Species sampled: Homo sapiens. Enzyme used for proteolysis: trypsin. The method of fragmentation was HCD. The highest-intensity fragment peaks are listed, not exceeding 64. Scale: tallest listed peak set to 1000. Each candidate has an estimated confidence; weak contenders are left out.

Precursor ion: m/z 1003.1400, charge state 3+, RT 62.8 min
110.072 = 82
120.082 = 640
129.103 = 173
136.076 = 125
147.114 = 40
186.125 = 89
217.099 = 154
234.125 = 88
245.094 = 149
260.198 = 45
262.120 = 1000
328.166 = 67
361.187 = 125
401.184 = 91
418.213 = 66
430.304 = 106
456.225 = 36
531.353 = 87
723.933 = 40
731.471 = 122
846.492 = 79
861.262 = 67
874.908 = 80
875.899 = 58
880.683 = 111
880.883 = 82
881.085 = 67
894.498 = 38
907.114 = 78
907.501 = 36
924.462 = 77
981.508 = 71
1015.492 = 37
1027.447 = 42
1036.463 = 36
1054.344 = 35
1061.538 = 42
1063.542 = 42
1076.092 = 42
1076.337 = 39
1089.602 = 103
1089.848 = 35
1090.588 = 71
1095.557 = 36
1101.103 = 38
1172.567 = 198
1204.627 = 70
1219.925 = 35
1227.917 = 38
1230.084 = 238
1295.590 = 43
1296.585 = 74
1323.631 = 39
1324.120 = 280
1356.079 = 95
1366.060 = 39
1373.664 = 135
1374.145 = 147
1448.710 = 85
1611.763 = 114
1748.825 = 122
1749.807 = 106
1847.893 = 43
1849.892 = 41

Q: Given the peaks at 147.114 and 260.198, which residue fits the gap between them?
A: The residue mass of leucine or isoleucine (L/I) is 113.084, which matches the gap of 113.084.

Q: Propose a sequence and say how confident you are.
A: FNVGMN[Deamidated]GYYIVHYEDDGWDSLTGLLK
Match probability: 99%
Not ruled out: none close

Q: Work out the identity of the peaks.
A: 262.120: b2, 120.082: imm. F, 1324.120: y23++, 1230.084: y21++, 1172.567: y20++, 129.103: y1-H2O, 245.094: b2-NH3, 1373.664: y24++, 361.187: b3, 136.076: imm. Y, 731.471: y7, 1748.825: y15, 1611.763: y14, 430.304: y4, 1089.602: y10, 401.184: b4-NH3, 234.125: a2, 531.353: y5, 1448.710: y13, 110.072: imm. H, 874.908: y15++, 846.492: y8, 1204.627: y11, 418.213: b4, 260.198: y2, 1295.590: y22++, 1847.893: y16, 147.114: y1

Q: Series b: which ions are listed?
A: b2, b3 and b4.

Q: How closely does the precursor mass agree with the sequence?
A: Against the calculated m/z of 1003.1321, the error is +7.8 ppm.

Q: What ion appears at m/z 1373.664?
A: m/z 1373.664 = y24++; the last 24 residues (VGMNGYYIVHYEDDGWDSLTGLLK), charge 2+.